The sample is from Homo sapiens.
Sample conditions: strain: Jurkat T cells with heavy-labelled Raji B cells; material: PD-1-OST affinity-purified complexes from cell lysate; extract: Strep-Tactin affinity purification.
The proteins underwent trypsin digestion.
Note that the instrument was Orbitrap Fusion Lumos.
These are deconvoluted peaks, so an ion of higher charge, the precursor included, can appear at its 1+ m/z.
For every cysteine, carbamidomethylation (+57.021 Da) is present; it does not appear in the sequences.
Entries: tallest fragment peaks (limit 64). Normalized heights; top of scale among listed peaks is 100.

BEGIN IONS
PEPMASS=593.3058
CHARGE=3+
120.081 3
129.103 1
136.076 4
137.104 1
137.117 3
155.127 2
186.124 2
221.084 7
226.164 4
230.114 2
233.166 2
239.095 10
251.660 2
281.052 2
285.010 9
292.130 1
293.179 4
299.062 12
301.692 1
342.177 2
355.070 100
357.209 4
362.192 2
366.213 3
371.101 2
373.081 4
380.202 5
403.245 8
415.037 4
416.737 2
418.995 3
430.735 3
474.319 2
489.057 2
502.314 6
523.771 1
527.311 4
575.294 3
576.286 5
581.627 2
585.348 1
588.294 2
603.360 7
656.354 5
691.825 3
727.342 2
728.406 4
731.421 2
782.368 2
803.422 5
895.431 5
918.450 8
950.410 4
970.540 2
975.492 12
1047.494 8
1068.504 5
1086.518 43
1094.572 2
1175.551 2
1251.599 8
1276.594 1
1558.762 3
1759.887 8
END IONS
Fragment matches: y1 +K(+8) 155.127, y2 +A 226.164, y5 +MAV 527.311, y6 +E 656.354, y7 +F 803.422, y8 +D 918.450, y9 +E 1047.494, y10 +Q 1175.551, y11 +T 1276.594, b3 +R(+10)VH 403.245, b4 +V 502.314, b4++ 251.660, b5 +T 603.360, b6 +Q 731.421, b6++ 366.213, b7++ +E 430.735, b8 +D 975.492, b10 +FE 1251.599, b11++ +M 691.825, b12++ +A 727.342, y1-H2O 137.117, b5-H2O 585.348, b5-H2O++ 293.179, b6-H2O++ 357.209, a4 474.319, immonium F 120.081
Proposed sequence: R(+10)VHVTQEDFEMAVAK(+8) - 99%
Monoisotopic mass: 1776.8948 Da | Intensity explained: 29% | Cleavages seen: 12 of 14 | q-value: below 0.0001 | Source protein: 26S proteasome regulatory subunit 8 (PSMC5, P62195) | Residues: 375-389 | Order taken from the database: R1-H3